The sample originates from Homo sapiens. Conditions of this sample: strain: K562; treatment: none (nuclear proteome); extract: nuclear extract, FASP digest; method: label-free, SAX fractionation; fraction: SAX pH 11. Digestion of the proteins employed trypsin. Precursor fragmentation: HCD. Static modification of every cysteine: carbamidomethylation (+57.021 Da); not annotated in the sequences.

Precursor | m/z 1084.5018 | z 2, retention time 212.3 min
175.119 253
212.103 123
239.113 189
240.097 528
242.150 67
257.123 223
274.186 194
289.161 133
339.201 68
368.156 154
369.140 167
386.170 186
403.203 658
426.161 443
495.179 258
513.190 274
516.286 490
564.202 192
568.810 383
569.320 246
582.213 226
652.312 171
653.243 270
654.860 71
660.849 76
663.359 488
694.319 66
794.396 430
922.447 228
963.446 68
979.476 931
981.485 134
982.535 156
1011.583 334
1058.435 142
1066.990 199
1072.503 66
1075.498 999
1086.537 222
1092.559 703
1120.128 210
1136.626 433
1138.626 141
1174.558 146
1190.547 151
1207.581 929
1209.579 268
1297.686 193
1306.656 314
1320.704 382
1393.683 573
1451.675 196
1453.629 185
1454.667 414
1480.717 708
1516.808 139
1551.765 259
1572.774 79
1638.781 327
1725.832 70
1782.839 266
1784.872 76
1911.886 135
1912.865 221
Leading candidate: QQEGSSASSVDLGQMFINNR
Match probability: 99%
Modifications: none
Chemical formula: C88H142N28O34S
Calculated monoisotopic mass: 2166.9964 Da
Intensity explained: 63%
From protein: MAX gene-associated protein (MGA, Q8IWI9)
Species: Homo sapiens
Neutral mass: 2166.989 Da
Ions assigned:
175.119 253 y(1)
212.103 123 ?
239.113 189 b(2)-H2O
240.097 528 b(2)-NH3
242.150 67 ?
257.123 223 b(2)
274.186 194 ?
289.161 133 y(2)
339.201 68 ?
368.156 154 b(3)-H2O
369.140 167 b(3)-NH3
386.170 186 b(3)
403.203 658 y(3)
426.161 443 b(4)-NH3
495.179 258 ?
513.190 274 b(5)-NH3
516.286 490 y(4)
564.202 192 ?
568.810 383 ?
569.320 246 ?
582.213 226 ?
652.312 171 ?
653.243 270 ?
654.860 71 ?
660.849 76 ?
663.359 488 y(5)
694.319 66 ?
794.396 430 y(6)
922.447 228 y(7)
963.446 68 ?
979.476 931 y(8)
981.485 134 ?
982.535 156 ?
1011.583 334 ?
1058.435 142 b(11)-H2O
1066.990 199 ?
1072.503 66 ?
1075.498 999 prec-H2O²⁺
1086.537 222 ?
1092.559 703 y(9)
1120.128 210 ?
1136.626 433 ?
1138.626 141 ?
1174.558 146 ?
1190.547 151 y(10)-NH3
1207.581 929 y(10)
1209.579 268 ?
1297.686 193 ?
1306.656 314 y(11)
1320.704 382 ?
1393.683 573 y(12)
1451.675 196 ?
1453.629 185 ?
1454.667 414 ?
1480.717 708 y(13)
1516.808 139 ?
1551.765 259 y(14)
1572.774 79 ?
1638.781 327 y(15)
1725.832 70 y(16)
1782.839 266 y(17)
1784.872 76 ?
1911.886 135 y(18)
1912.865 221 ?